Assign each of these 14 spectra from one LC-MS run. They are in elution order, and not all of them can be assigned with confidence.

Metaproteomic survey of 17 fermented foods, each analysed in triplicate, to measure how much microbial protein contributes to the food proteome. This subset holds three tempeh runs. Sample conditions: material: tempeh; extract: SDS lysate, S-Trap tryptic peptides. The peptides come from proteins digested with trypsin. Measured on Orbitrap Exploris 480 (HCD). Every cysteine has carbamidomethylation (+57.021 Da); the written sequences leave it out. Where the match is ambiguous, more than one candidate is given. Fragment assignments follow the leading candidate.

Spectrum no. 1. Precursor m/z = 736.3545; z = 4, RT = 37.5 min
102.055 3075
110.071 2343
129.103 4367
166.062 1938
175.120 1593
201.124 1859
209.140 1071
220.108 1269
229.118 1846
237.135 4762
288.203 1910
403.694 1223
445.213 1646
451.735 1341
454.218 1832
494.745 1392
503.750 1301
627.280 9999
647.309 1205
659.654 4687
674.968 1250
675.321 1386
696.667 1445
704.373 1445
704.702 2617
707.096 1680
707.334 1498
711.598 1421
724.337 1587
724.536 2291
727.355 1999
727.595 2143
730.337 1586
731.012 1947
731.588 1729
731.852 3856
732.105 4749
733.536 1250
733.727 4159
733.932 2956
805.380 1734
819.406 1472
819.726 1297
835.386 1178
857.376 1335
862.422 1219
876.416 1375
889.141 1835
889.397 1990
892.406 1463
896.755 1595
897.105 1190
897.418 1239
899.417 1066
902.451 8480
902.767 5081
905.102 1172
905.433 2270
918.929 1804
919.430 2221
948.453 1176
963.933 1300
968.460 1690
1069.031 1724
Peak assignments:
902.451 y9
451.735 y9++
918.929 y17++
968.460 y18++ +V
237.135 b2 +VH
403.694 b7++
454.218 b8++ +T
503.750 b9++ +V
129.103 y1-H2O
445.213 b8-H2O++
494.745 b9-H2O++
897.418 b16-NH3++
209.140 a2
731.852 parent-NH3++++
102.055 E immonium
110.071 H immonium
732.105 parent-NH3++++ isotope
919.430 y17++ isotope
Sequences that fit:
  VHTTTHETVVTTHNHN[Deamidated]QTPSINASGEK selected as M+1 [20%]
  VHTTTHETVVTTHN[Deamidated]HNQTPSINASGEK selected as M+1 [20%]
  VHTTTHETVVTTHN[Deamidated]HN[Deamidated]QTPSINASGEK [10%]
Either deamidation, or the instrument picked a heavier isotope.

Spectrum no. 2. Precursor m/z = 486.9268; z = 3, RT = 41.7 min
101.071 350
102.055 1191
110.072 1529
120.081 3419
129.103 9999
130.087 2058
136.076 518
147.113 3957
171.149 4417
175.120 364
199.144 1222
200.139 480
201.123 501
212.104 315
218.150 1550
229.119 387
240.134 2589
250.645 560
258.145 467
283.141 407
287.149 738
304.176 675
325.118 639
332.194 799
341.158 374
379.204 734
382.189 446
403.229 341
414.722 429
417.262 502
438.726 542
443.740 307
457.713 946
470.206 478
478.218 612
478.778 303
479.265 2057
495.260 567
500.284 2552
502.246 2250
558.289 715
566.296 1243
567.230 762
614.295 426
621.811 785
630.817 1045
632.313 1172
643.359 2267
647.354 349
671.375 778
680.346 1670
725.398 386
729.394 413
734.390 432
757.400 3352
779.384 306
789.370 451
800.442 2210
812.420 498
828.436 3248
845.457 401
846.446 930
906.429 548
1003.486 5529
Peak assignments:
147.113 y1 +K
218.150 y2 +A
403.229 y4 +NA
500.284 y5 +P
250.645 y5++
647.354 y6 +F
734.390 y7 +S
906.429 y9 +GD
1003.486 y10 +P
502.246 y10++
566.296 y11++ +K
630.817 y12++ +E
680.346 y13++ +V
199.144 b2 +VV
812.420 b8
129.103 y1-H2O
130.087 y1-NH3
200.139 y2-H2O
201.123 y2-NH3
621.811 y12-H2O++
171.149 a2
212.104 int PN
229.119 int VE
240.134 int EK-H2O
258.145 int EK
283.141 int PNA
102.055 E immonium
120.081 F immonium
Sequences that fit:
  VVEKPGDSFPNAAK [99%]
Modifications: none
Elemental formula: C65H103N17O21
Error: +4.9 ppm

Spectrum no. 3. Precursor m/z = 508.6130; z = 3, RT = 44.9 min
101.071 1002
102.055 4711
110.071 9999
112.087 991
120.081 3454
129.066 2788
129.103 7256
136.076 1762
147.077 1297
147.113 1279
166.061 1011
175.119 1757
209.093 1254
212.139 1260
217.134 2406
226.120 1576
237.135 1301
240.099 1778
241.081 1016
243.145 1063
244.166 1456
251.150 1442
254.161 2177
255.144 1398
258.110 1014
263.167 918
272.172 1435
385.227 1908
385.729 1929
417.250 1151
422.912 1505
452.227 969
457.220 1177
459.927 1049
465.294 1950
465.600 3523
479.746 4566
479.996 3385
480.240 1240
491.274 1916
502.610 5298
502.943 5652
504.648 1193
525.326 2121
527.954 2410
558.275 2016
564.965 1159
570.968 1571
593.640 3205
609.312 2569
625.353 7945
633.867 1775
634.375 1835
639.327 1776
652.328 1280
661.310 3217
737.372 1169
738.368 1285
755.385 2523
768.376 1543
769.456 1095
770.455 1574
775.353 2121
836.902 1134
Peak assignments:
175.119 y1 +R
272.172 y2 +P
525.326 y4 +PR
263.167 y4++
769.456 y6 +PF
385.227 y6++
633.867 y10++
422.912 y10+++
465.600 y11+++ +Q
258.110 b2 +EQ
755.385 b6
254.161 y2-H2O
255.144 y2-NH3
625.353 y10-NH3++
240.099 b2-H2O
241.081 b2-NH3
737.372 b6-H2O
102.055 a1
502.610 parent-H2O+++
502.943 parent-NH3+++
101.071 Q immonium
112.087 R-NH3 immonium
120.081 F immonium
Sequences that fit:
  EQPRPFPFPRPR [70%]

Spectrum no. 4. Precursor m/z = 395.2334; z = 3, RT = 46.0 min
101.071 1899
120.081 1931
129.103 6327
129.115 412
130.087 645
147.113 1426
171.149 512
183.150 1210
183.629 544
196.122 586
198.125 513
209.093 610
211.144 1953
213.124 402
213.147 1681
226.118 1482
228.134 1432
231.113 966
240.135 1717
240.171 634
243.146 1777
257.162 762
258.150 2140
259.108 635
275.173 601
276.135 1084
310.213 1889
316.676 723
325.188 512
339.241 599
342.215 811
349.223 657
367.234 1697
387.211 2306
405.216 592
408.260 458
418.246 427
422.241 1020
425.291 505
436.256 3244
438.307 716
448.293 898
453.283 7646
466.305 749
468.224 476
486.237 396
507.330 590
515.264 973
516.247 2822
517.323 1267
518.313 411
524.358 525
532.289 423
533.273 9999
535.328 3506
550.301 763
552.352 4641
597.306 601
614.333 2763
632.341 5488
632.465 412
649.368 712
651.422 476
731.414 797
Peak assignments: none
Sequences that fit: unknown

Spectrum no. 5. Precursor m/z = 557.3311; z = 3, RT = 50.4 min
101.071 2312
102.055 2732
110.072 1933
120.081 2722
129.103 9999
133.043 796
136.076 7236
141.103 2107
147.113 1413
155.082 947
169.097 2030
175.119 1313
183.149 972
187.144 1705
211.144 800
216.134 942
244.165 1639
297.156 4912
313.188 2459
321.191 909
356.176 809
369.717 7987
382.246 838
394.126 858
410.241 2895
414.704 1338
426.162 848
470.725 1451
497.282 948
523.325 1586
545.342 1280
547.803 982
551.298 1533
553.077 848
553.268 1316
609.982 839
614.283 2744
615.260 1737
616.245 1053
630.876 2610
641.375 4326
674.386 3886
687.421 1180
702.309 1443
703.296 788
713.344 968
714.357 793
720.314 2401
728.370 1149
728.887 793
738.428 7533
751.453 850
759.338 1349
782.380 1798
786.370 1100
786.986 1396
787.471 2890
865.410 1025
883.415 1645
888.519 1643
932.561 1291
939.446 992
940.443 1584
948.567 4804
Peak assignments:
175.119 y1 +R
641.375 y6
321.191 y6++
738.428 y7 +P
369.717 y7++
948.567 y9 +PL
630.876 y12++ +PSK
687.421 y13++ +L
751.453 y14++ +Q
169.097 b2 +PA
297.156 b3 +Q
410.241 b4 +L
932.561 b9
141.103 a2
382.246 a4
313.188 int AQL
523.325 int PSKPL
101.071 Q immonium
Sequences that fit:
  PAQLPSKPLPPAQAVR [90%]
Modifications: none
Elemental formula: C76H128N22O20
Error: +2.4 ppm

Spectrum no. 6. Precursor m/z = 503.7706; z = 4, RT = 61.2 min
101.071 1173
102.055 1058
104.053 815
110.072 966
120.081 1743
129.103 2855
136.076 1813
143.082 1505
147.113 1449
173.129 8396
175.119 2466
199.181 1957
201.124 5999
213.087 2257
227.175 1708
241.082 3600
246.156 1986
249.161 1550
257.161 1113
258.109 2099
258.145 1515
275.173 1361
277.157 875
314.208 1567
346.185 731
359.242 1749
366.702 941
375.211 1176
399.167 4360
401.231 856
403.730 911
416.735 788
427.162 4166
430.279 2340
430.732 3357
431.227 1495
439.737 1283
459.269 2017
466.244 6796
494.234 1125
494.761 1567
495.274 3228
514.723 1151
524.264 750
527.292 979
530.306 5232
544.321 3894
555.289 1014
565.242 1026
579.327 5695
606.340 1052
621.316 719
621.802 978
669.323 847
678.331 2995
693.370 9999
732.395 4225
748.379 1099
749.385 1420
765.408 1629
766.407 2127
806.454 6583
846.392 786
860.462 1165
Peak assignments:
175.119 y1 +R
246.156 y2 +A
359.242 y3 +L
430.279 y4 +A
544.321 y5 +N
227.175 b2 +LL
621.316 b10++
678.331 b11++ +N
527.292 y5-NH3
669.323 b11-H2O++
199.181 a2
104.053 M immonium
110.072 H immonium
136.076 Y immonium
Sequences that fit:
  LLTPHYRN[Deamidated]NMNINALAR [35%]
  LLTPHYRNN[Deamidated]MNINALAR [30%]
  LLTPHYRNNMN[Deamidated]INALAR [25%]
Positional isomers that this scan does not fully resolve.

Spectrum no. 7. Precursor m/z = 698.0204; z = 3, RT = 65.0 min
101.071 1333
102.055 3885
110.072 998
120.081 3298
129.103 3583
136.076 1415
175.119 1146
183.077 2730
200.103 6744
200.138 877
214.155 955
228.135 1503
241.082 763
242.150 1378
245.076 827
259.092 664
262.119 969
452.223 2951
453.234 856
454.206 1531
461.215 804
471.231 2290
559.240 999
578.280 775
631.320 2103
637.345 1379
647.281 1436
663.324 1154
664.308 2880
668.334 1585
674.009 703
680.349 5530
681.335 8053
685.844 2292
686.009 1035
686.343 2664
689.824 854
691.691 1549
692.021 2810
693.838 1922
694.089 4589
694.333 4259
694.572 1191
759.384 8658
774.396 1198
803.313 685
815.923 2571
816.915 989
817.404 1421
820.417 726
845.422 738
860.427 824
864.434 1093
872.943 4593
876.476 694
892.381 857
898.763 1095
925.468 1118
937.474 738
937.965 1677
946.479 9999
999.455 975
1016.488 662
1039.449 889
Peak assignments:
175.119 y1 +R
452.223 y4 +GYG
999.455 y9
578.280 y10++ +R
685.844 y12++ +SK
759.384 y13++ +F
815.923 y14++ +I
872.943 y15++ +N
946.479 y16++ +F
631.320 y16+++
674.009 y17+++ +Q
200.103 b2 +AQ
461.215 b4 +FN
820.417 b14++
864.434 y15-NH3++
937.474 y16-H2O++
937.965 y16-NH3++
183.077 b2-NH3
637.345 b11-NH3++
200.138 int NI-CO
228.135 int NI
262.119 int FN
101.071 Q immonium
120.081 F immonium
136.076 Y immonium
686.343 y12++ isotope
Sequences that fit:
  AQFNIFSKRPTFSN[Deamidated]GYGR selected as M+1 [90%]
Modifications: deamidation on N14
Elemental formula: C95H139N27O27

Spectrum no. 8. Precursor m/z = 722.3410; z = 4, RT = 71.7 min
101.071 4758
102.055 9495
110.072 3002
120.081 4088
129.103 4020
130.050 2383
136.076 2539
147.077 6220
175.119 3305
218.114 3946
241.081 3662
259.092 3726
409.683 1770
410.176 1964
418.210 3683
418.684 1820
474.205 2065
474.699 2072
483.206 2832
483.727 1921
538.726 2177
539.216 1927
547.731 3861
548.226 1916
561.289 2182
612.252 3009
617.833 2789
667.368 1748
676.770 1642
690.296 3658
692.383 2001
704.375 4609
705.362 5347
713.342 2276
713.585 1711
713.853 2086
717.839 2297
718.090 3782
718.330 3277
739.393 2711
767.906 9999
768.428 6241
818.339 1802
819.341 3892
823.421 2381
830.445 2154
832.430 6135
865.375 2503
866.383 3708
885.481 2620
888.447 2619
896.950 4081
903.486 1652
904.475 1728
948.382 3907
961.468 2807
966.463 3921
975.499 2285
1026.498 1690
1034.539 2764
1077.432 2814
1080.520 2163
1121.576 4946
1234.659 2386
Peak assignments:
147.077 y1 +Q
218.114 y2 +A
830.445 y7
1034.539 y9 +GF
1121.576 y10 +S
561.289 y10++
1234.659 y11 +L
617.833 y11++
667.368 y12++ +V
739.393 y14++ +GS
767.906 y15++ +G
832.430 y16++ +E
896.950 y17++ +E
961.468 y18++ +E
418.684 b7++
483.206 b8++ +E
547.731 b9++ +E
612.252 b10++ +E
676.770 b11++ +E
130.050 y1-NH3
823.421 y16-H2O++
888.447 y17-NH3++
690.296 b6-NH3
819.341 b7-NH3
409.683 b7-H2O++
410.176 b7-NH3++
948.382 b8-NH3
474.205 b8-H2O++
474.699 b8-NH3++
1077.432 b9-NH3
538.726 b9-H2O++
539.216 b9-NH3++
101.071 a1
717.839 parent-H2O++++
718.090 parent-NH3++++
241.081 int EE-H2O
259.092 int EE
102.055 E immonium
110.072 H immonium
120.081 F immonium
Sequences that fit:
  QGQHQQEEEEEGGSVLSGFSKHFLAQ [99%]
Modifications: none
Elemental formula: C123H184N36O45
Error: +4.6 ppm

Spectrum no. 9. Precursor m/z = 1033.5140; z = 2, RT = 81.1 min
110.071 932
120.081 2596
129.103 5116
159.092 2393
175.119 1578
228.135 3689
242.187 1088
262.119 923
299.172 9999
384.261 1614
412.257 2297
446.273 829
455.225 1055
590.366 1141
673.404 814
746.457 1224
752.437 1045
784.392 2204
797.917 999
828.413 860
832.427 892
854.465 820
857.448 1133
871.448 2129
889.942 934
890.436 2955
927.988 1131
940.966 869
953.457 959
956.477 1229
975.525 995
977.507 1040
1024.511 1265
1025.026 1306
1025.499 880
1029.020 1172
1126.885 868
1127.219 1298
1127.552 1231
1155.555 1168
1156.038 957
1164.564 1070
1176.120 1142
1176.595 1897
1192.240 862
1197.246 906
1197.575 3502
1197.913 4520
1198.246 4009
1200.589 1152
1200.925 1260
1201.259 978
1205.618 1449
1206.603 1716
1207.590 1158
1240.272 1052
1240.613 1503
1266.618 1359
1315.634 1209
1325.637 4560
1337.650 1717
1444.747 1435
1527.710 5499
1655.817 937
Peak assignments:
175.119 y1 +R
446.273 y4 +LSA
1266.618 y11
299.172 b3 +QGL
412.257 b4 +L
890.436 y8-H2O
1197.575 b12-NH3
384.261 a4
1024.511 parent-NH3++
110.071 H immonium
120.081 F immonium
Sequences that fit:
  QGLLGCLGFNPGMHHLSAR selected as M+1 [30%]

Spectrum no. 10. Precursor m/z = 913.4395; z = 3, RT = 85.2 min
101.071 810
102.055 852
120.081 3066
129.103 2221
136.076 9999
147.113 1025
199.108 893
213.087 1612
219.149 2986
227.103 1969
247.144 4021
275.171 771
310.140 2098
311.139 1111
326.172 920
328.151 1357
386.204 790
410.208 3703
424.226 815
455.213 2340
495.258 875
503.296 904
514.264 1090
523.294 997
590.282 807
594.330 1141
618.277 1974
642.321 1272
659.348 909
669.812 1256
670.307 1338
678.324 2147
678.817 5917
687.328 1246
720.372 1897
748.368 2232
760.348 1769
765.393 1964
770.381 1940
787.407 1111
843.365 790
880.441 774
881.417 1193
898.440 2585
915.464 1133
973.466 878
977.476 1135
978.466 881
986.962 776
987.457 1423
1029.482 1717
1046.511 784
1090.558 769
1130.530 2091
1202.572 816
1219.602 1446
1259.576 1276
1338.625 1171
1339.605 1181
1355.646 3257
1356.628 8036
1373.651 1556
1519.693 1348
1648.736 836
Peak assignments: none
Sequences that fit: unassigned

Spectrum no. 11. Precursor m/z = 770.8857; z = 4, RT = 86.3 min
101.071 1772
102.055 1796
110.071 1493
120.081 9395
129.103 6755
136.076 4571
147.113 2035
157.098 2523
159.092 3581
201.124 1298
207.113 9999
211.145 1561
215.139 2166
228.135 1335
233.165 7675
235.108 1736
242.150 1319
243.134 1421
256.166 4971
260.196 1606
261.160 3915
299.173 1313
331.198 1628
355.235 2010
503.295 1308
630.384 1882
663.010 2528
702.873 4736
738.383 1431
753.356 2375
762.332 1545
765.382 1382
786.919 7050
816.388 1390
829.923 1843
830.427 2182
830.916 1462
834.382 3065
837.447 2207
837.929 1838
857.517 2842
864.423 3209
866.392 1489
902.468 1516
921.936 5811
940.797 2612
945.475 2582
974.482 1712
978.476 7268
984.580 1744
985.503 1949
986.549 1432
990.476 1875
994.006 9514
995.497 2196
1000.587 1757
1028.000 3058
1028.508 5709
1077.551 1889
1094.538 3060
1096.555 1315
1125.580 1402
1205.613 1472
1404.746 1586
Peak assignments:
147.113 y1 +K
260.196 y2 +L
1404.746 y11
702.873 y11++
738.383 y12++ +A
786.919 y13++ +P
837.447 y14++ +T
945.475 y16++ +SE
994.006 y17++ +P
663.010 y17+++
940.797 y24+++
261.160 b2 +IF
1094.538 b9
129.103 y1-H2O
985.503 y17-NH3++
233.165 a2
102.055 E immonium
110.071 H immonium
120.081 F immonium
136.076 Y immonium
Sequences that fit:
  IFFAN[Deamidated]HTYVPSETPAPLVEYREEELK [75%]

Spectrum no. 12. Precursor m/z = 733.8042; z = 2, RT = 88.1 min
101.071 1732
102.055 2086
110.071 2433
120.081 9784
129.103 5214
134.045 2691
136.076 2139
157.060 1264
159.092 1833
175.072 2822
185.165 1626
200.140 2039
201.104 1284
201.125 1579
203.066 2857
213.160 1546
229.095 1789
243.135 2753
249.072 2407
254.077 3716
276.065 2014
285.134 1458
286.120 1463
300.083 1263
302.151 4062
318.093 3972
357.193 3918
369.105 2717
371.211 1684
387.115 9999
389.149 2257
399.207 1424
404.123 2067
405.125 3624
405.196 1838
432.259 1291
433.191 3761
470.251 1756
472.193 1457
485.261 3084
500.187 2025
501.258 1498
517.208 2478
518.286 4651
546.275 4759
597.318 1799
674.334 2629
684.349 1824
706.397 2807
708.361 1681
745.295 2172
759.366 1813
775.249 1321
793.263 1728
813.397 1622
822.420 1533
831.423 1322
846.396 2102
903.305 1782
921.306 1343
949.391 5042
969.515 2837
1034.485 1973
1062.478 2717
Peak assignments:
134.045 y1 +D
249.072 y2 +D
318.093 y3 +S[Dehydrated]
405.125 y4 +S
793.263 y7 +CDL
302.151 b3 +FGP
433.191 b4 +M
546.275 b5 +I
674.334 b6 +Q
949.391 b8 +CD
1062.478 b9 +L
300.083 y3-H2O
387.115 y4-H2O
405.196 a4
1034.485 a9
286.120 int GPM
389.149 int CDL
399.207 int GPMI
404.123 int QCD
517.208 int IQCD
101.071 Q immonium
120.081 F immonium
Sequences that fit:
  FGPMIQCDLSS[Dehydrated]DD [85%]
Modifications: dehydration on S11
Elemental formula: C61H91N15O23S2
Error: +5.8 ppm

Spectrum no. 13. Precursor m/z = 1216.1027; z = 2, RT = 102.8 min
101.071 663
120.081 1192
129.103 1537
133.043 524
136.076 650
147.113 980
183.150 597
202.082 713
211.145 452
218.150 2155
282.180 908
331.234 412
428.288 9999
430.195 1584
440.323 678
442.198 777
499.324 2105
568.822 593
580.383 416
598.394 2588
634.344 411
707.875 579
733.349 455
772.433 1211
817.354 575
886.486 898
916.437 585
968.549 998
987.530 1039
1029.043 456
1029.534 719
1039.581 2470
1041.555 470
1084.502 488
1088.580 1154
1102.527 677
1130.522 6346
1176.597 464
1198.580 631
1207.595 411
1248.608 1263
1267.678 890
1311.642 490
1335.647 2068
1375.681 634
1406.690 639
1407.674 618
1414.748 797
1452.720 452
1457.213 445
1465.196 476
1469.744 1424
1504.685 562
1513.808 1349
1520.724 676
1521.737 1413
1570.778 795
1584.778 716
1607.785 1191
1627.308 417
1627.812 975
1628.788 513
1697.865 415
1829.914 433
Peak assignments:
430.195 y4
772.433 y7 +KTL
1469.744 y14
1584.778 y15 +D
1697.865 y16 +I
733.349 b6
1452.720 y14-NH3
101.071 Q immonium
133.043 C(cam) immonium
Sequences that fit:
  VCCLSIIDPGDSDIIKTLPGEQ selected as M+1 [60%]

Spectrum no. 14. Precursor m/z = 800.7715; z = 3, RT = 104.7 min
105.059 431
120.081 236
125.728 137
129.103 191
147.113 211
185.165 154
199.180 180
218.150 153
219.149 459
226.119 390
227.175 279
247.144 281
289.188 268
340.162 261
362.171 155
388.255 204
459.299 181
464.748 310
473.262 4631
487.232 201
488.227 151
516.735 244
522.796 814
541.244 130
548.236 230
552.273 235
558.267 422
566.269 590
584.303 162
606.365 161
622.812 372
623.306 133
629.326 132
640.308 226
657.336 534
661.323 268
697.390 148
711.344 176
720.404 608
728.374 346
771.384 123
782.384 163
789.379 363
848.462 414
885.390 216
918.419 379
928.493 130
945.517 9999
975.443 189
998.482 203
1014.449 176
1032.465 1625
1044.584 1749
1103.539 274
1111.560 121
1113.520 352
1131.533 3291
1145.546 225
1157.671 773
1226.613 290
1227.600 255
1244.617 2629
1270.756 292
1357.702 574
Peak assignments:
247.144 b2 +VF
362.171 b3 +D
548.236 b5 +GE
661.323 b6 +L
789.379 b7 +Q
918.419 b8 +E
975.443 b9 +G
1131.533 b10 +R
566.269 b10++
219.149 a2
120.081 F immonium
Sequences that fit:
  VFDGELQEGRVLIVPQNFVVAA [80%]